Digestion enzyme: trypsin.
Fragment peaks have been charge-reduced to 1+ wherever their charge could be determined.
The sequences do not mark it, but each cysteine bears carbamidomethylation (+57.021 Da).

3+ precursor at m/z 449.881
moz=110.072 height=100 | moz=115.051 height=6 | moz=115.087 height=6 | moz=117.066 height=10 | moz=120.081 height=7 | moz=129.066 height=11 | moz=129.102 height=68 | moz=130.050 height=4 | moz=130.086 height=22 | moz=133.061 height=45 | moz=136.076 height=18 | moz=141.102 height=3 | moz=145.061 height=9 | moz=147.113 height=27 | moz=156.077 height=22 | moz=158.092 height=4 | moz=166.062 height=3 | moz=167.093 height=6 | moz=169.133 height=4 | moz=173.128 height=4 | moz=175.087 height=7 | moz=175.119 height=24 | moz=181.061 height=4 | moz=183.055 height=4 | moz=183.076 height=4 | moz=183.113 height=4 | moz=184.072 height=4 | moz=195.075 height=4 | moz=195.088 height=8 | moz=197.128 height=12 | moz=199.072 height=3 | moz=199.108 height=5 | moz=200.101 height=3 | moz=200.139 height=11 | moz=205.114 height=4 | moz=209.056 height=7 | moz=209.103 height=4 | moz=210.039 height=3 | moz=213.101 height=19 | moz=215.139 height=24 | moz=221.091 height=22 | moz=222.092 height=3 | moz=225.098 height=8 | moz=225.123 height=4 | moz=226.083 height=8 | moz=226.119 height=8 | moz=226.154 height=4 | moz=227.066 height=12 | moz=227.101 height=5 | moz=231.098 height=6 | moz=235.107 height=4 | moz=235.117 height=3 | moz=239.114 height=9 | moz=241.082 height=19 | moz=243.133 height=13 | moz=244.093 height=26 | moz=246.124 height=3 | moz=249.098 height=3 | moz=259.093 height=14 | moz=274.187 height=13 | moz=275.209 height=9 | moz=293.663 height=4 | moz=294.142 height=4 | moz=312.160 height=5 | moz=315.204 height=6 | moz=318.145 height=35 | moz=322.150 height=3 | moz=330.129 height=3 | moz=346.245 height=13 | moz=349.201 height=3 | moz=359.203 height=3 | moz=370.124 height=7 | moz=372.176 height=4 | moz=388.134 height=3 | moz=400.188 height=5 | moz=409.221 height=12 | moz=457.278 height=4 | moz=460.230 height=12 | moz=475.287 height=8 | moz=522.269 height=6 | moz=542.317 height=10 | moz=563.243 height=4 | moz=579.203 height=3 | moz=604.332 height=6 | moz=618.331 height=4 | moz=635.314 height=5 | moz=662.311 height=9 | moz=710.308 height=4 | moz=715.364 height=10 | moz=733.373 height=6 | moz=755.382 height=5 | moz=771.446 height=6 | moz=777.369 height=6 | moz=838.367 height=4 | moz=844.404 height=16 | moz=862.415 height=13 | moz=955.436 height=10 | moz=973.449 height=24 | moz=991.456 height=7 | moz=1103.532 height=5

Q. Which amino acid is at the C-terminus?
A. The residue is lysine (K).

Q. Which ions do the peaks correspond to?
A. 129.102 = y1-18, 147.113 = y1, 244.093 = b2, 973.449 = y8-18, 130.086 = y1-17, 844.404 = y7-18, 346.245 = y3, 862.415 = y7, 227.066 = b2-17, 715.364 = y6-18, 275.209 = y2, 475.287 = y4, 226.083 = b2-18, 370.124 = EEE-18 internal, 991.456 = y8, 733.373 = y6, 604.332 = y5, 457.278 = y4-18, 293.663 = y5-18(2+), 372.176 = LEE internal, 388.134 = EEE internal, 330.129 = EEA internal

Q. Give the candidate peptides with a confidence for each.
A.
- DQLEEEEEAKK (99%)